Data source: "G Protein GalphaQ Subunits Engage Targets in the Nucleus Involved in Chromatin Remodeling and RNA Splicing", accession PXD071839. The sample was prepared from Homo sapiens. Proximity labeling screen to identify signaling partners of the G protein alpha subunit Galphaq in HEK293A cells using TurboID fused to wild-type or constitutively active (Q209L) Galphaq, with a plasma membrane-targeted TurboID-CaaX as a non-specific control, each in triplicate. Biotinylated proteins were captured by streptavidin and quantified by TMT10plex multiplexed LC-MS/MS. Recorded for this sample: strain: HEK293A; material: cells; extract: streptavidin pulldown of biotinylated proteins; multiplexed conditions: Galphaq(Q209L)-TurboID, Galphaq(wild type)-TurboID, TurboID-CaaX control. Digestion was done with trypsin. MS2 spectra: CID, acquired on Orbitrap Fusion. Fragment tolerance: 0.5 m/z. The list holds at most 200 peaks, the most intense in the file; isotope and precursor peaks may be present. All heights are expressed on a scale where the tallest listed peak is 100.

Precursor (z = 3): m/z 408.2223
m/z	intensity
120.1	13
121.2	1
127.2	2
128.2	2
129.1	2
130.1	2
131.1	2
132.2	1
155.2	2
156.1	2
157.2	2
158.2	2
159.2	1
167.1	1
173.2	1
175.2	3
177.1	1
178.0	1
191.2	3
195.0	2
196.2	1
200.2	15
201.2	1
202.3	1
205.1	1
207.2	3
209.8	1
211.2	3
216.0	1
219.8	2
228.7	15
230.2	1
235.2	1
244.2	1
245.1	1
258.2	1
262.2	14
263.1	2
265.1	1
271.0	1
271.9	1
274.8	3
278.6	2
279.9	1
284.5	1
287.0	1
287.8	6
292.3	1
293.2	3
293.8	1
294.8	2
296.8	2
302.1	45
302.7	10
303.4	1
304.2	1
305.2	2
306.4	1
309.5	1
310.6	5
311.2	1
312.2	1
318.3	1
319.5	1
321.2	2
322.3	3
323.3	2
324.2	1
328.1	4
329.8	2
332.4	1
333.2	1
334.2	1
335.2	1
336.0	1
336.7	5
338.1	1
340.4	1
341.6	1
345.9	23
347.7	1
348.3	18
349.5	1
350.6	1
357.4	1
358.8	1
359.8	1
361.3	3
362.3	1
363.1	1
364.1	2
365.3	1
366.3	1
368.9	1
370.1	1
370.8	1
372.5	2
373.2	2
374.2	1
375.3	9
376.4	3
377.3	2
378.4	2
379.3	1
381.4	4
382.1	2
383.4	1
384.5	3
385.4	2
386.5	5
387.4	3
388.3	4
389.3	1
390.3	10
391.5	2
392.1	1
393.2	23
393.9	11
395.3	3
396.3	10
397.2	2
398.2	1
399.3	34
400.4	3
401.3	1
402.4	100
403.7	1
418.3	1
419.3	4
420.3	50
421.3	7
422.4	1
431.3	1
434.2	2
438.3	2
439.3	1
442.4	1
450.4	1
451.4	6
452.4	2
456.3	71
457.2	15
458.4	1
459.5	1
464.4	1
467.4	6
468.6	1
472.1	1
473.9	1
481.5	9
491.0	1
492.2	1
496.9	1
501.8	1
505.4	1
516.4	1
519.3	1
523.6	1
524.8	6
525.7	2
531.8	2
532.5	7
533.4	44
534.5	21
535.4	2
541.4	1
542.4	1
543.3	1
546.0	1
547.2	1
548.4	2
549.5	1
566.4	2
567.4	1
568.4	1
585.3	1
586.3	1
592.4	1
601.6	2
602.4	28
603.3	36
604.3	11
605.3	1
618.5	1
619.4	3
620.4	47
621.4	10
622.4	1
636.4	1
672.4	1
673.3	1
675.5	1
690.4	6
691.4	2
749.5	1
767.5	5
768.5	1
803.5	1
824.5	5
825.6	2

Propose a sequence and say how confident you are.
#1 [TMTpro]-DLSFGHSR | almost certain

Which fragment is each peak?
456.3: y4, 420.3: b1, 620.4: b3, 302.1: y5(2+), 533.4: b2, 603.3: y5, 399.3: y3, 602.4: b3-H2O, 345.9: y6(2+), 534.5: b2 13C, 457.2: y4 13C, 200.2: y3(2+), 228.7: y4(2+), 262.2: y2, 120.1: immonium F, 604.3: y5 13C, 621.4: b3 13C, 375.3: b4-H2O(2+), 481.5: b6(2+), 421.3: b1 13C, 524.8: b7(2+), 690.4: y6, 767.5: b4, 824.5: b5, 400.4: y3 13C, 175.2: y1, 691.4: y6 13C, 825.6: b5 13C, 768.5: b4 13C

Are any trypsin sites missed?
Missed sites: 0.